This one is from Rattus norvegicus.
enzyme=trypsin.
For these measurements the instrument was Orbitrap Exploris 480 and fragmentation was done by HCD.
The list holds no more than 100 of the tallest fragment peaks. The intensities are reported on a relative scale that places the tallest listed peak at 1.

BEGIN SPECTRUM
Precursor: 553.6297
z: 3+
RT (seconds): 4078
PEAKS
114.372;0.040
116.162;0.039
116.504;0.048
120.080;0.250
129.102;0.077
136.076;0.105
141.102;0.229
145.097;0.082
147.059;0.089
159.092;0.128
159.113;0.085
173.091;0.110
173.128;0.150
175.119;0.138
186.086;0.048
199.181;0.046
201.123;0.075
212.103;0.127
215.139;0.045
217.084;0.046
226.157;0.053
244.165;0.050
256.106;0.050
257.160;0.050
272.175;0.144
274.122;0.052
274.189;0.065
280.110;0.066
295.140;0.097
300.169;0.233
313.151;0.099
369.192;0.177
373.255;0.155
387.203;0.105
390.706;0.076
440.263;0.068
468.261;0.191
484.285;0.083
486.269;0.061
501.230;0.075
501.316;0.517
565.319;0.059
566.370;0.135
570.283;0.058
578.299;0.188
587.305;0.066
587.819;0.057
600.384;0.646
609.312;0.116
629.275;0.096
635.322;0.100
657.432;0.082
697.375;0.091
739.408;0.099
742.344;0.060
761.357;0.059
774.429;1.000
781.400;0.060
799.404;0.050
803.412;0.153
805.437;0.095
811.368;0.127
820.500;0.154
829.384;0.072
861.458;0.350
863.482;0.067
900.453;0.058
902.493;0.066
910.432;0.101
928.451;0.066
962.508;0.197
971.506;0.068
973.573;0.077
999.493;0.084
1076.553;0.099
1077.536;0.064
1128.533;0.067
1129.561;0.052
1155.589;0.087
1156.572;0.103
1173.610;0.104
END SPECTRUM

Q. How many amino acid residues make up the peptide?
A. It has 14 residues.

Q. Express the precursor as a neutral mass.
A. The m/z less the proton mass (1.00728), all multiplied by 3, is 1657.867 Da.

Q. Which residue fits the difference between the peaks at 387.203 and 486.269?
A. Subtraction gives 99.066, which matches the residue mass of valine (V) (99.068).

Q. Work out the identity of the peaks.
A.
- imm(W), 159.092
- y1, 175.119
- int. PN, 212.103
- y2-17, 257.160
- a2, 272.175
- int. C(+71.04)V, 274.122
- y2, 274.189
- int. PNT-18, 295.140
- b2, 300.169
- int. PNT, 313.151
- b3-18, 369.192
- y3, 373.255
- b3, 387.203
- b4-18, 468.261
- y4-17, 484.285
- b4, 486.269
- y4, 501.316
- b5-18, 565.319
- y10-18^2+, 578.299
- y10^2+, 587.305
- y5, 600.384
- b6, 697.375
- y6, 774.429
- b7-17, 781.400
- y7, 861.458
- y8, 962.508
- y9, 1076.553
- y10-18, 1155.589
- y10-17, 1156.572
- y10, 1173.610

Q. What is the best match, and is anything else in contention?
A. IWSVPNTSC(+71.04)VQVVR (highly likely)

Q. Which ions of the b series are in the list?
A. b2, b3, b4 and b6.

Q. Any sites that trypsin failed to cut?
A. The peptide contains none.

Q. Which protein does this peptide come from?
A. Pre-mRNA-processing factor 19 (Prpf19, Q9JMJ4), residues 290 to 303.